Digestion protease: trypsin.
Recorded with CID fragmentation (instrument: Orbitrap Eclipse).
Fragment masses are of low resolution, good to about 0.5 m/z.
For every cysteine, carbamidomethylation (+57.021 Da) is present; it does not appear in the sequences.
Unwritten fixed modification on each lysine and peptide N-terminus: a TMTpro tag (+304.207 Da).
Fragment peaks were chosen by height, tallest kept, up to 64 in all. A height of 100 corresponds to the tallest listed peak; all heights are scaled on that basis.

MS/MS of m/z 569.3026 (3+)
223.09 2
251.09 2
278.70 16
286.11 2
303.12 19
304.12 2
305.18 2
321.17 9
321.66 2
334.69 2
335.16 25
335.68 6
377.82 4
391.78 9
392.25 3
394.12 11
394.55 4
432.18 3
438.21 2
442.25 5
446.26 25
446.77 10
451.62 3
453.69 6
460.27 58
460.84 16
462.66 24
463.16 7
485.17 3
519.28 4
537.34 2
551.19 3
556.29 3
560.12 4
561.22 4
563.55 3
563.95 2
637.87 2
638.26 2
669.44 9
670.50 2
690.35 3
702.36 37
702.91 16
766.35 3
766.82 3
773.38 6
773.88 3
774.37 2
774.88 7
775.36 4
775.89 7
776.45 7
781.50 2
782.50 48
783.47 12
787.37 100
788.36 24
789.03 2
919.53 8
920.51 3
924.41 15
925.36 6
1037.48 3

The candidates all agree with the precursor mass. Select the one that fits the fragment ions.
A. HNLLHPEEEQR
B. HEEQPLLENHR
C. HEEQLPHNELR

Selected: A, HNLLHPEEEQR. Matching the b and y ions to the spectrum gives 22 for A, 7 for B and 4 for C.

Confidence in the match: 0.99
Annotated peaks:
- 278.70: b_2 2+
- 303.12: y_2
- 335.16: b_3 2+
- 391.78: b_4 2+
- 394.12: y_6 2+
- 432.18: y_3
- 442.25: b_1
- 460.27: b_5 2+
- 462.66: y_7 2+
- 519.28: y_8 2+
- 556.29: b_2
- 561.22: y_4
- 637.87: b_8 2+
- 669.44: b_3
- 670.50: b_3 iso1
- 690.35: y_5
- 702.36: b_9 2+
- 766.35: b_10 2+
- 782.50: b_4
- 783.47: b_4 iso1
- 787.37: y_6
- 788.36: y_6 iso1
- 919.53: b_5
- 920.51: b_5 iso1
- 924.41: y_7
- 925.36: y_7 iso1
- 1037.48: y_8